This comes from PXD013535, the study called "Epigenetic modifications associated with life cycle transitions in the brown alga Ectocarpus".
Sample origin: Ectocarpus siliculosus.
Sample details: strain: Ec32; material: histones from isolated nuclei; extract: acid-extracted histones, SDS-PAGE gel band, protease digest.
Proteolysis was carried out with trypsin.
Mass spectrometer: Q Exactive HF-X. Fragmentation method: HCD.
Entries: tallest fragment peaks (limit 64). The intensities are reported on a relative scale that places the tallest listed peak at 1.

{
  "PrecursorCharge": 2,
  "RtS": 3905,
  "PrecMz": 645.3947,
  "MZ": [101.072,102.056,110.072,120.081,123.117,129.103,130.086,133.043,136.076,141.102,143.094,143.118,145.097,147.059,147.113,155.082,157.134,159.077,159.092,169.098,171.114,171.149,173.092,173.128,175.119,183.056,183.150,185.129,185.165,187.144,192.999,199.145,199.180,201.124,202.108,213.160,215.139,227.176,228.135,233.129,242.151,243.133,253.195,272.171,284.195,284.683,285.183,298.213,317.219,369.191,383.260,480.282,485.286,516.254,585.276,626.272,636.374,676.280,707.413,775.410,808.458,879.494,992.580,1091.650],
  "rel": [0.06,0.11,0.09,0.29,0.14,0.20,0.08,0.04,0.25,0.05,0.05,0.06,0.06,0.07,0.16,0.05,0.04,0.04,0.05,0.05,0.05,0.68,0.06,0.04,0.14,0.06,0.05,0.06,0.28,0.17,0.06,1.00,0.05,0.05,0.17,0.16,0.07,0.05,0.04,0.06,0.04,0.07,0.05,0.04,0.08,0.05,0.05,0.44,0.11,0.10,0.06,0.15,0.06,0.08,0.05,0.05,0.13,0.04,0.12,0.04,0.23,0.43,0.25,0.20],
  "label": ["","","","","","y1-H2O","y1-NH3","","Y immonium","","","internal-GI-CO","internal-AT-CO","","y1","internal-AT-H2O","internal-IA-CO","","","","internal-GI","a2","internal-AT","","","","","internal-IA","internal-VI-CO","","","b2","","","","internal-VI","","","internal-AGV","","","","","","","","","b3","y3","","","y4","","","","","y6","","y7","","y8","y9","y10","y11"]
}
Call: VVVIATAGVYGIK
Certainty: 0.99
Not ruled out: n/a
Modifications: none
Theoretical neutral mass: 1288.7755 Da
Precursor mass error: -0.5 ppm
Explained intensity: 65%
Protein: Uncharacterized protein (Esi_0063_0082, D7G5A1)
Position in protein: 126-138
Taxon: Ectocarpus siliculosus
Order not shown by the fragments: G8-V9, G11-I12